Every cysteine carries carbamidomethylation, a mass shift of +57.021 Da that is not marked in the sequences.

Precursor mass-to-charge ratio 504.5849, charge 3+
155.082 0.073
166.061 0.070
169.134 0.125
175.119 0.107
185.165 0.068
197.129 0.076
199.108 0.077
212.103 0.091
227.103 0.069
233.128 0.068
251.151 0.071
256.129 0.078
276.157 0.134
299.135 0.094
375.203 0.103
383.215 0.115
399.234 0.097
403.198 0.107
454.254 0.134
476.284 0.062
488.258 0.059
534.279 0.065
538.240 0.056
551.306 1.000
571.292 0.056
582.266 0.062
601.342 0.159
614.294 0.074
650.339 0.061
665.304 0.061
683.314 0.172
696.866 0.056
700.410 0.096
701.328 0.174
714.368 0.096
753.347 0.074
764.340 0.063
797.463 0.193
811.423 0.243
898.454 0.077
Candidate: TPGFPNSPYPAHAR [almost certain]
Calculated monoisotopic mass: 1510.7317 Da
Share of listed intensity explained: 64%
Assignments: PG internal = 155.082; y1 = 175.119; b2 = 199.108; PN internal = 212.103; b3 = 256.129; y5 2+ = 276.157; PNS internal = 299.135; a4 = 375.203; y3 = 383.215; b4 = 403.198; y4 = 454.254; y5-NH3 = 534.279; y5 = 551.306; b6 = 614.294; b7-H2O = 683.314; b7 = 701.328; y6 = 714.368; y7 = 811.423; y8 = 898.454

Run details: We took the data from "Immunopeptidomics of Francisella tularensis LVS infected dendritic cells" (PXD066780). Note that the peptides were measured with no protease digestion. The mass spectrometer was Q Exactive.